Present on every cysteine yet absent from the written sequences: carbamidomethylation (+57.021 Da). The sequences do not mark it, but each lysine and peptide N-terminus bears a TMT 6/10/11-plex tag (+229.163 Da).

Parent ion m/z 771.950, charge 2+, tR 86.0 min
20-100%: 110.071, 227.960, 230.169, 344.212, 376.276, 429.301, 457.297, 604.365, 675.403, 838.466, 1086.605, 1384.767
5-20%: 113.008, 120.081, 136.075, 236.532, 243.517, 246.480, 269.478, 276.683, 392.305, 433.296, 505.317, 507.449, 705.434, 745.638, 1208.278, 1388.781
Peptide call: NLFAYLSEK [high]
Chemical formula: C67[13C]8H117N13[15N]2O19
Intensity explained: 57%
Backbone bonds with an ion: 7 of 8
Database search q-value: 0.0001
From protein: acid phosphatase (Acph-1, Q8I0P9)
Residues: 216-224
Organism: Drosophila melanogaster
Order not fixed by the main ion series: L6-S7
Peak identities:
- intact tag, 230.169
- b1, 344.212
- b2, 457.297
- a2, 429.301
- b4, 675.403
- y1, 376.276
- b3, 604.365
- y7, 1086.605
- b5, 838.466
- imm. F, 120.081
- y2, 505.317
- y4, 705.434
- imm. Y, 136.075

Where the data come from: The sample derives from Drosophila melanogaster. Experimental condition: material: embryos; time: 18-24 h after egg laying; extract: anti-HA immunoprecipitation; mixed conditions: BRWD3-HA IP and Oregon-R control IP, 3 replicates each. Protein digestion was performed with trypsin. Measured on Orbitrap Fusion (HCD).